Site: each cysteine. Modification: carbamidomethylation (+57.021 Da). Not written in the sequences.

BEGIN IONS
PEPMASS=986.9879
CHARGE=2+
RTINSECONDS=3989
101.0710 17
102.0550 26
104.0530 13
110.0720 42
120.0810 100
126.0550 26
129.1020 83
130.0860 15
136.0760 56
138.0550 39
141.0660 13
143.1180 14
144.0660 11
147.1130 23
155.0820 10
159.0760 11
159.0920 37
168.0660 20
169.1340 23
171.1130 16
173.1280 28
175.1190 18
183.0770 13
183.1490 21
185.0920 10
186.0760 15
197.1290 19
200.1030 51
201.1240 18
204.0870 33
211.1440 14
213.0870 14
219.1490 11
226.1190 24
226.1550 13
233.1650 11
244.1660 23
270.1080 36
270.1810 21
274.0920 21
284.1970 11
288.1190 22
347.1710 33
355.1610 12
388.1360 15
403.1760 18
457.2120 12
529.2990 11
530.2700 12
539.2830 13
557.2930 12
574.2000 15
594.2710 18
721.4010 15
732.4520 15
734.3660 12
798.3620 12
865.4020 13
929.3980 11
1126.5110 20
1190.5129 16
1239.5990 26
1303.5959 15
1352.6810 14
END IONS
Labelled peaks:
- y1, 147.1130
- y3, 457.2120
- y4, 594.2710
- y6, 798.3620
- y7, 929.3980
- y9, 1190.5129
- y10, 1303.5959
- b2, 159.0760
- b3, 288.1190
- b6, 557.2930
- y1-H2O, 129.1020
- y1-NH3, 130.0860
- y4-CH4SO, 530.2700
- y6-CH4SO, 734.3660
- y7-CH4SO, 865.4020
- y9-CH4SO, 1126.5110
- y10-CH4SO, 1239.5990
- y11-CH4SO, 1352.6810
- b2-H2O, 141.0660
- b3-H2O, 270.1080
- b6-H2O, 539.2830
- a6, 529.2990
- int. VGL, 270.1810
- int. GLL, 284.1970
- imm. E, 102.0550
- imm. M, 104.0530
- imm. H, 110.0720
- imm. F, 120.0810
- imm. Y, 136.0760
Match: ASEVGLLLNFMGFHM(+15.99)YK 99%
Elemental formula: C91H137N21O24S2
Calculated mass: 1971.9587 Da
Matched intensity: 50%
Precursor neutral mass: 1971.961 Da
Order not shown by the fragments: A1-S2, V4-L6, N9-F10, G12-F13, M15-Y16

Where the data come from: Proteolytic enzyme: trypsin. Analysis was carried out on Q Exactive HF-X.